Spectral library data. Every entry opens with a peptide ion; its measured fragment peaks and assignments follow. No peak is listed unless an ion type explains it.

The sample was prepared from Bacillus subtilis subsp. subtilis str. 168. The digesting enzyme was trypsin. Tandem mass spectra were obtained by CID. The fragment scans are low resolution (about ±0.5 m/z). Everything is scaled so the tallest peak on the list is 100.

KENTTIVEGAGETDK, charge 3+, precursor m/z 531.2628
(339.20,17) [y7(2+)]
(363.27,10) [y3]
(393.89,39) [b7(2+)]
(403.65,15) [y8(2+)]
(444.36,7) [y9-18(2+)]
(449.53,46) [b8-18(2+)]
(453.38,38) [y9(2+)]
(458.42,50) [b8(2+)]
(473.28,26) [b4]
(492.43,10) [y4]
(513.43,100) [b10-18(2+)]
(522.13,57) [b10(2+)]
(549.27,71) [y5]
(550.27,14) [y5 isotope]
(556.23,7) [b5-18]
(574.25,10) [b5]
(615.34,13) [b12(2+)]
(620.38,18) [y6]
(677.37,94) [y7]
(678.35,18) [y7 isotope]
(687.43,59) [b6]
(688.51,18) [b6 isotope]
(723.58,14) [b14(2+) or y14-18(2+)]
(786.48,32) [b7]
(787.47,11) [b7 isotope]
(806.44,36) [y8]
(807.53,13) [y8 isotope]
(905.58,8) [y9]
(915.58,10) [b8]
Probability correct: 0.99